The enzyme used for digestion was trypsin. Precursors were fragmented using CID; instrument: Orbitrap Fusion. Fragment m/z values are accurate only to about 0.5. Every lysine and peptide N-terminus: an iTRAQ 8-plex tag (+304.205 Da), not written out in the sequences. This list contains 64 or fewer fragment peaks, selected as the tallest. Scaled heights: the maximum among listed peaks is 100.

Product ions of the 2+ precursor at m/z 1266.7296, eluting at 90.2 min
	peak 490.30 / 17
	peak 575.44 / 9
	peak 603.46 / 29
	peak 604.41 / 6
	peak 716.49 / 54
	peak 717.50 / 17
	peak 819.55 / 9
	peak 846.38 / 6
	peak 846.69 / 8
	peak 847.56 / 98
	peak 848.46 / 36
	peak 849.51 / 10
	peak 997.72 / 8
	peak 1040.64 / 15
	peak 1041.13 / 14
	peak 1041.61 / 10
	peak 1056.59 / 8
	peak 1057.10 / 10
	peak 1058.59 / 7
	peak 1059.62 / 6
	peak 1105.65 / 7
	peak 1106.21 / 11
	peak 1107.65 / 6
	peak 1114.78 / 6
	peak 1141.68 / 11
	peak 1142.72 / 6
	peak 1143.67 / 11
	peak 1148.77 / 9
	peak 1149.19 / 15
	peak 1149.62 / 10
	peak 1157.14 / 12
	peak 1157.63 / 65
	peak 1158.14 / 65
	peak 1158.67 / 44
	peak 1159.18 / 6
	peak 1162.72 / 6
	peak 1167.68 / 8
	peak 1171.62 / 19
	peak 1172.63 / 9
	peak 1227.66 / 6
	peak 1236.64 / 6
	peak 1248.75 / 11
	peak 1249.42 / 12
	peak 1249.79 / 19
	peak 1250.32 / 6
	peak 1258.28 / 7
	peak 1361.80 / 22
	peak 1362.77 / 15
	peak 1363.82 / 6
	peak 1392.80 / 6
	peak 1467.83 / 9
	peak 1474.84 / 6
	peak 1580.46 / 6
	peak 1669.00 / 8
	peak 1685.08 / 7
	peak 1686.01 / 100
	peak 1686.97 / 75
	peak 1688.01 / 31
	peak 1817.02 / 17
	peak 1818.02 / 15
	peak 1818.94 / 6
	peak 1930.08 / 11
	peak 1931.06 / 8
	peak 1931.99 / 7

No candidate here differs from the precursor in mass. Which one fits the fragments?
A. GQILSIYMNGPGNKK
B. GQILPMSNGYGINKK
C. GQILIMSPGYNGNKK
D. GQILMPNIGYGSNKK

Choice D (GQILMPNIGYGSNKK). Matching the b and y ions to the spectrum gives 7 for A, 8 for B, 7 for C and 14 for D.

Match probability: 0.99
Fragment annotation:
mz,ion
490.30,b2
575.44,a3
603.46,b3
604.41,b3 13C
716.49,b4
717.50,b4 13C
819.55,a5
847.56,b5
848.46,b5 13C
997.72,y3
1040.64,b7-H2O
1058.59,b7
1141.68,y5
1142.72,y5 13C
1143.67,a8
1171.62,b8
1172.63,b8 13C
1361.80,y7
1362.77,y7 13C
1474.84,y8
1669.00,y10-NH3
1686.01,y10
1686.97,y10 13C
1817.02,y11
1818.02,y11 13C
1930.08,y12
1931.06,y12 13C